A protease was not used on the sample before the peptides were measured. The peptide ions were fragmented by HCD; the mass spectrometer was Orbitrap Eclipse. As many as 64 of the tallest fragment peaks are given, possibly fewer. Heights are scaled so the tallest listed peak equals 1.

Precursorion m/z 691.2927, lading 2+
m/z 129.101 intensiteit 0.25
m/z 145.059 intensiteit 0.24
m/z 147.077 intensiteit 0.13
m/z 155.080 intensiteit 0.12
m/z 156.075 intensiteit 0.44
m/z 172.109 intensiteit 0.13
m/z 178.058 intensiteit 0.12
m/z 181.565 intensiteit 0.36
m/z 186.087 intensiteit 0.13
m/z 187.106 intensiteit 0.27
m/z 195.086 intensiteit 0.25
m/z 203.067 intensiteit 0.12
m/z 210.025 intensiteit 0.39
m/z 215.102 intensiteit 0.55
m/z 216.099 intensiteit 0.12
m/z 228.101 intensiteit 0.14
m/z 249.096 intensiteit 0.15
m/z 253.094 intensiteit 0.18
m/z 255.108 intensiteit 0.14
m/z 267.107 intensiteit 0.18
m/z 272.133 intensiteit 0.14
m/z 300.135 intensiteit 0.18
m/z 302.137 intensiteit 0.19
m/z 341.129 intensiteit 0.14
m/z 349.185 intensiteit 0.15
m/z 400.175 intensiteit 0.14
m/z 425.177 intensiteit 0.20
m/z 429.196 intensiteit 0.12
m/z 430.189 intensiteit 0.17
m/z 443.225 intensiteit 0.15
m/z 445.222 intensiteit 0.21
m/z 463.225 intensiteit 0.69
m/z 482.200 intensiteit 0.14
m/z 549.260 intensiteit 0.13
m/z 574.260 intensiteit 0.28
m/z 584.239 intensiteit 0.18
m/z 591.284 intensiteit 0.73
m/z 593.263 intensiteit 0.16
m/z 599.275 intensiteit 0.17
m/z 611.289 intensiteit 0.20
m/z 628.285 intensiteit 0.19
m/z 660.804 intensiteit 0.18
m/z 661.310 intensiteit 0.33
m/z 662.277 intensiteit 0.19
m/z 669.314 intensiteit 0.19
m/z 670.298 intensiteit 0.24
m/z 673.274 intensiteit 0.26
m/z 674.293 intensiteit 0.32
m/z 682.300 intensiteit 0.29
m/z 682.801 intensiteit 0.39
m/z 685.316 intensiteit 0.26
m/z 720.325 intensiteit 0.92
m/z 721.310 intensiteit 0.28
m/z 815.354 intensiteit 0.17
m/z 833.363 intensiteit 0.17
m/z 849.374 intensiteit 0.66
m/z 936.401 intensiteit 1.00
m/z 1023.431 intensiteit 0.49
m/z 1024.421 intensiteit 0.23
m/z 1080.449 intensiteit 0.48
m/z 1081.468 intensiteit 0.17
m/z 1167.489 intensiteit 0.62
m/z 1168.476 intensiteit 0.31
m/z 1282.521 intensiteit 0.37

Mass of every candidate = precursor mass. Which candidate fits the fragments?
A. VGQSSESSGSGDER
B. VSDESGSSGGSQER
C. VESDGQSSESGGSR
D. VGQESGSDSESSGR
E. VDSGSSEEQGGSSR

Answer: E

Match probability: 99%
Peaks accounted for:
145.06  SG internal
186.09  QG internal
187.11  a2
203.07  DS internal
215.10  b2
302.14  b3
349.19  y3
445.22  y5-H2O
463.23  y5
574.26  y6-NH3
584.24  y12++
591.28  y6
682.30  precursor-H2O++
682.80  precursor-H2O++ M+1
720.33  y7
849.37  y8
936.40  y9
1023.43  y10
1080.45  y11
1167.49  y12
1282.52  y13